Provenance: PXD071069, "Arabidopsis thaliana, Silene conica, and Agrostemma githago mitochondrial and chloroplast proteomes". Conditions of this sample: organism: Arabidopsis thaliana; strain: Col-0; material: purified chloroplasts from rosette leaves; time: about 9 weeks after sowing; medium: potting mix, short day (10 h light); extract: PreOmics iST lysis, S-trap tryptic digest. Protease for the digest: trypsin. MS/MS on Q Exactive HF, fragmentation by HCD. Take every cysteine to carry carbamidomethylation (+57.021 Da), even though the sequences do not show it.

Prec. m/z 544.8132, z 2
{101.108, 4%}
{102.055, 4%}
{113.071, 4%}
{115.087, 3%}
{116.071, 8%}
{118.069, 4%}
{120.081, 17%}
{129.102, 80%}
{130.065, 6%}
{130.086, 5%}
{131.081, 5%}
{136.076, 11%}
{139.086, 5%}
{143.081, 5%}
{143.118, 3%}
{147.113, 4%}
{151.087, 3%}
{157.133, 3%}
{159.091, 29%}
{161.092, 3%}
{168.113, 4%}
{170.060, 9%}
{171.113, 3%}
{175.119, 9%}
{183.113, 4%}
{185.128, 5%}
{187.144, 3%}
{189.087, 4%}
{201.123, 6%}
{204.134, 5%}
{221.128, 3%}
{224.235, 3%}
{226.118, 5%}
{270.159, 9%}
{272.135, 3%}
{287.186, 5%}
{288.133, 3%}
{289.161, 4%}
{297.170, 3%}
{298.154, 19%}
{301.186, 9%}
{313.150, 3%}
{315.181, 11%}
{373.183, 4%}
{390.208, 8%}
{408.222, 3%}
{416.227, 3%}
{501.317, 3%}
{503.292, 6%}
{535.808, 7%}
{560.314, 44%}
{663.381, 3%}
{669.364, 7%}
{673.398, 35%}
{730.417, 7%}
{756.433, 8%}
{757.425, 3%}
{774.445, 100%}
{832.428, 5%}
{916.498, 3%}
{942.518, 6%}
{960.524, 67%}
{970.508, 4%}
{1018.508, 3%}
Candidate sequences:
1) KWTLGLTGGR	almost certain, 99%
Mods: none; Elemental formula: C49H81N15O13; Theoretical neutral mass: 1087.6138 Da; Precursor mass error: -1.8 ppm; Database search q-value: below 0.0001; Measured neutral mass: 1087.612 Da; Order not fixed by the main ion series: none
Annotated peaks:
101.108	a1
143.118	LG-CO internal
159.091	Imm-W
171.113	LG internal
175.119	y1
272.135	y3-NH3
287.186	a2
288.133	WT internal
289.161	y3
297.170	b2-H2O
298.154	b2-NH3
315.181	b2
373.183	y4-NH3
390.208	y4
416.227	b3
503.292	y5
535.808	precursor-H2O^2+
560.314	y6
673.398	y7
756.433	y8-H2O
757.425	y8-NH3
774.445	y8
942.518	y9-H2O
960.524	y9